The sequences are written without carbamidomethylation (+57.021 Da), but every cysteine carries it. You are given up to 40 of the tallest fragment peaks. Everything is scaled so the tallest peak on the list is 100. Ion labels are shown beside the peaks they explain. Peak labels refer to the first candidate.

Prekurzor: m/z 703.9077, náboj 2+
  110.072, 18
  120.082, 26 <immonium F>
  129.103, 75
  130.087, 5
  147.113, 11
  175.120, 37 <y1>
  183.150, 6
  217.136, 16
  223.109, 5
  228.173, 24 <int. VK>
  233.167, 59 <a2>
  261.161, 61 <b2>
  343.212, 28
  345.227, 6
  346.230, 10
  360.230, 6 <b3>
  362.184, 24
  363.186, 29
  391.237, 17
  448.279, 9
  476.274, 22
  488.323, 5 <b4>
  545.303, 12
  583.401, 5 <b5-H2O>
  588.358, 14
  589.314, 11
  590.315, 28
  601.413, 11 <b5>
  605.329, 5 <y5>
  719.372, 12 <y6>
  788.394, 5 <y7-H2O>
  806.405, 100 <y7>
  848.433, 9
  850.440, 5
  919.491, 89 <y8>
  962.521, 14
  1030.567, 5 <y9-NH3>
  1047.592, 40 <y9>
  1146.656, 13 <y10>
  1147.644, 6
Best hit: IFVKISNTISER, secure
Modifications: none | Chemical formula: C63H107N17O19 | Precursor error: +5.6 ppm | Intensity explained: 57% | Bond coverage: 7 of 11 | Protein match: Polyunsaturated fatty acid 5-lipoxygenase (ALOX5, P09917) | Position in protein: 211-222 | Observed mass: 1405.801 Da | Order not shown by the fragments: I1-F2, T8-E11

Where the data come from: Biological source: Homo sapiens. Proteins were subjected to digestion with trypsin. Fragmentation mode: HCD.